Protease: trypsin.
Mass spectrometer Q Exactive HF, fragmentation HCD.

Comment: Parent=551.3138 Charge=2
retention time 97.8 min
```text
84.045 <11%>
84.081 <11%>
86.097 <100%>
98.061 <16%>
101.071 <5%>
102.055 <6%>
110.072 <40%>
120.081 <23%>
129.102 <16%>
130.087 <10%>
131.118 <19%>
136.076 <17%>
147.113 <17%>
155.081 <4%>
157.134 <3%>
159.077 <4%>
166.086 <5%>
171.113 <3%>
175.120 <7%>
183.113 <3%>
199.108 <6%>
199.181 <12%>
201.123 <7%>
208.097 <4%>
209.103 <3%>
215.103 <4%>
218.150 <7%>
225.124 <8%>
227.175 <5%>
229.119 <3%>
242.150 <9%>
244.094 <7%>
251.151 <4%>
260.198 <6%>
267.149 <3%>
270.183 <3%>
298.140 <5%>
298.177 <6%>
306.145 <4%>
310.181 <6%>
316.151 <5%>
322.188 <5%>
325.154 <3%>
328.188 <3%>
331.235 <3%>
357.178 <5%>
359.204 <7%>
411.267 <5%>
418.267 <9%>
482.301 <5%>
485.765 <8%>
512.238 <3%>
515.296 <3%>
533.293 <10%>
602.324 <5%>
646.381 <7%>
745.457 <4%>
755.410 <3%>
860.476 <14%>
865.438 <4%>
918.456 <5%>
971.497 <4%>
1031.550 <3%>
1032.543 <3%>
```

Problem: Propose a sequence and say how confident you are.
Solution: IQDVIDSLAK (prob. 0.99)

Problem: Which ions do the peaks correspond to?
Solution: 84.045 (Imm-Q-NH3) | 84.081 (Imm-K-NH3) | 86.097 (Imm-L/I) | 101.071 (Imm-Q) | 129.102 (y1-H2O) | 130.087 (y1-NH3) | 147.113 (y1) | 201.123 (y2-NH3) | 215.103 (internal DV) | 218.150 (y2) | 225.124 (b2-NH3) | 229.119 (internal ID) | 242.150 (b2) | 244.094 (internal QD) | 267.149 (y5 2+) | 298.140 (internal IDS-H2O) | 316.151 (internal IDS) | 328.188 (internal DVI) | 331.235 (y3) | 357.178 (b3) | 418.267 (y4) | 485.765 (y9-H2O 2+) | 533.293 (y5) | 646.381 (y6) | 860.476 (y8) | 971.497 (y9-NH3)

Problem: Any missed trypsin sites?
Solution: No site was missed.

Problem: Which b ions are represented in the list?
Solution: b2 and b3.

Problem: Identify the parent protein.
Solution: Mitochondrial proton/calcium exchanger protein (letm-1, Q9XVM0, Caenorhabditis elegans), residues 606 to 615.